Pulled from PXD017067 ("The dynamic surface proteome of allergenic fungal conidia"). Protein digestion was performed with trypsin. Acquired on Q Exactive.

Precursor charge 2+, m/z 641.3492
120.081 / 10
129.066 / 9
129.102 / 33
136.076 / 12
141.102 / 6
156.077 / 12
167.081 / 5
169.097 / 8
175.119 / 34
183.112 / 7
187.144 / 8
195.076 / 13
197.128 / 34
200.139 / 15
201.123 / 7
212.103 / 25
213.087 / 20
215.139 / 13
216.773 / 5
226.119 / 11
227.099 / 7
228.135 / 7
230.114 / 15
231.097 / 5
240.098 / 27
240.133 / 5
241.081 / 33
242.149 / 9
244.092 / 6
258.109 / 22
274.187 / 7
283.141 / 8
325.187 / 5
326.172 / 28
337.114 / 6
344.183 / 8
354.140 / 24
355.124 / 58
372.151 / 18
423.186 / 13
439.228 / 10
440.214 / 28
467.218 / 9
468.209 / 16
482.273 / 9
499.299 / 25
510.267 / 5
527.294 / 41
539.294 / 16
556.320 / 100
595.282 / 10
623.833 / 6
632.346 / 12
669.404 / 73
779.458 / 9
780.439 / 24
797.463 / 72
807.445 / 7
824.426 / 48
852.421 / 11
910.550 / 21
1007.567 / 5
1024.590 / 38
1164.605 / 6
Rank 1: QENIQLGPQVR
ID confidence: 0.99
Runners-up: none close
PTMs: none
Formula: C54H92N18O18
Error: +0.1 ppm
Matched intensity: 60%
Backbone bonds with an ion: 8 of 10
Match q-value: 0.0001
Order not fixed by the main ion series: Q1-E2, P8-Q9
Assignments: y1 at 175.119, int(NI-CO) at 200.139, int(PQ) at 226.119, int(NI) at 228.135, a2 at 230.114, b2-H2O at 240.098, b2-NH3 at 241.081, int(IQ) at 242.149, int(EN) at 244.092, b2 at 258.109, y2 at 274.187, int(GPQ) at 283.141, int(PQV) at 325.187, b3-H2O at 354.140, b3-NH3 at 355.124, b3 at 372.151, b4-NH3 at 468.209, y4-NH3 at 482.273, y4 at 499.299, y5-NH3 at 539.294, y5 at 556.320, b5-H2O at 595.282, prec-H2O 2+ at 632.346, y6 at 669.404, y7-NH3 at 780.439, y7 at 797.463, y8 at 910.550, y9-NH3 at 1007.567, y9 at 1024.590